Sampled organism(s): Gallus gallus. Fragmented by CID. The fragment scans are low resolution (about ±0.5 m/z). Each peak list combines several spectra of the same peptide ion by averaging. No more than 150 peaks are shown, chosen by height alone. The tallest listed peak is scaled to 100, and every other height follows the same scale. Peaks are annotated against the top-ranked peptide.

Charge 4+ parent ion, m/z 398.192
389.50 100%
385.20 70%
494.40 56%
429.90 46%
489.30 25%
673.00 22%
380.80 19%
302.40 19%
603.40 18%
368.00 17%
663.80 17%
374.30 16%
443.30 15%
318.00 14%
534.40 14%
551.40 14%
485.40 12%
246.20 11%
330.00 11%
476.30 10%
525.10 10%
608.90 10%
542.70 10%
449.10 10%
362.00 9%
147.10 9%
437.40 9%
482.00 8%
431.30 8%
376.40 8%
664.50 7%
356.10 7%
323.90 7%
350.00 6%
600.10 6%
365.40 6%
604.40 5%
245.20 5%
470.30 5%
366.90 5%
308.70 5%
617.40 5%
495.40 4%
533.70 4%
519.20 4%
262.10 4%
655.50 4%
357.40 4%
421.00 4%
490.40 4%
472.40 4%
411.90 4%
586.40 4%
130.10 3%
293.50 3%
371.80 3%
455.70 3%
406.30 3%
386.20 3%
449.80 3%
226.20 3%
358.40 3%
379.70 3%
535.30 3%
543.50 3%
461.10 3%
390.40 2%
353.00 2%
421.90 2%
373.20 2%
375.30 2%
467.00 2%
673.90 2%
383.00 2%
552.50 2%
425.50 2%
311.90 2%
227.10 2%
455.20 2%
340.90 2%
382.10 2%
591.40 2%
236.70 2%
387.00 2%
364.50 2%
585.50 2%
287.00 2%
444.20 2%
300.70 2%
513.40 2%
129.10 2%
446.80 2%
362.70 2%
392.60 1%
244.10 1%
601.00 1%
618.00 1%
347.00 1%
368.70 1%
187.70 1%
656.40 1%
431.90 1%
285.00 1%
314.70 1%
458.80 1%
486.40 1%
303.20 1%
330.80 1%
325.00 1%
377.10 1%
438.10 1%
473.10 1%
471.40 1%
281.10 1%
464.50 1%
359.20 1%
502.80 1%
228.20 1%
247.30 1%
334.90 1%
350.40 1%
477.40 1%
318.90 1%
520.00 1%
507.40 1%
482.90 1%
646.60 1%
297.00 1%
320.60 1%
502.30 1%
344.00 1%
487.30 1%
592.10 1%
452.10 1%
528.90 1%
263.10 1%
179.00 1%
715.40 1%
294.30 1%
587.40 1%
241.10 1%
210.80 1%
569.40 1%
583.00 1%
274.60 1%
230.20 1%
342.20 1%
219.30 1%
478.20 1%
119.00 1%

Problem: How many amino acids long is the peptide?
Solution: The peptide is 13 residues long.

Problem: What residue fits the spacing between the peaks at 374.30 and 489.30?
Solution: With a residue mass of 115.03, aspartate (D) matches the gap of 115.00.

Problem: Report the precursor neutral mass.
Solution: Mass (neutral) 1588.739 Da, computed as (m/z − 1.00728) × 4.

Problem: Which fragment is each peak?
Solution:
147.10: y1 +K
246.20: y2 +V
374.30: y3 +Q
489.30: y4 +D
603.40: y5 +N
302.40: y5++
431.30: y7++ +EE
429.90: b7++
494.40: b8++ +E
551.40: b9++ +N
608.90: b10++ +D
673.00: b11++ +Q
449.10: b11+++
130.10: y1-NH3
663.80: b11-H2O++
485.40: b4 or b8-H2O++
375.30: y3 isotope
490.40: y4 isotope
604.40: y5 isotope

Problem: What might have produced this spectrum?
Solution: {"KKPMDEEENDQVK": "99%"}